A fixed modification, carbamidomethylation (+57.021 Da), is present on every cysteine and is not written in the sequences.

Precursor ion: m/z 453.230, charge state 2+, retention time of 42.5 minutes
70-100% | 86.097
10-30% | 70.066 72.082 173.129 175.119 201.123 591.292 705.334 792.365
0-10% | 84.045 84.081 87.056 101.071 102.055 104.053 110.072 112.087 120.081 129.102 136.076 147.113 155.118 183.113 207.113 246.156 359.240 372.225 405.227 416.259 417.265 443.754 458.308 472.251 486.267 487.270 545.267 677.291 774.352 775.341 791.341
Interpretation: LSNGEVMR
Probability: 99%
Formula: C36H64N12O13S
Monoisotopic mass: 904.4437 Da
Share of listed intensity explained: 67%
Bond coverage: 5 of 7
Protein: Multiple PDZ domain protein (MPDZ, O75970)
Protein's organism: Homo sapiens
Precursor neutral mass: 904.445 Da
Order not shown by the fragments: G4-E5, V6-M7
Interpreted peaks:
* 72.082 = immonium V
* 84.045 = immonium E-H2O
* 86.097 = immonium L/I
* 87.056 = immonium N
* 102.055 = immonium E
* 104.053 = immonium M
* 112.087 = immonium R-NH3
* 173.129 = a2
* 175.119 = y1
* 183.113 = b2-H2O
* 201.123 = b2
* 405.227 = y3
* 591.292 = y5
* 705.334 = y6
* 774.352 = y7-H2O
* 775.341 = y7-NH3
* 792.365 = y7

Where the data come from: The sample under study is from Homo sapiens. Fragmented by HCD.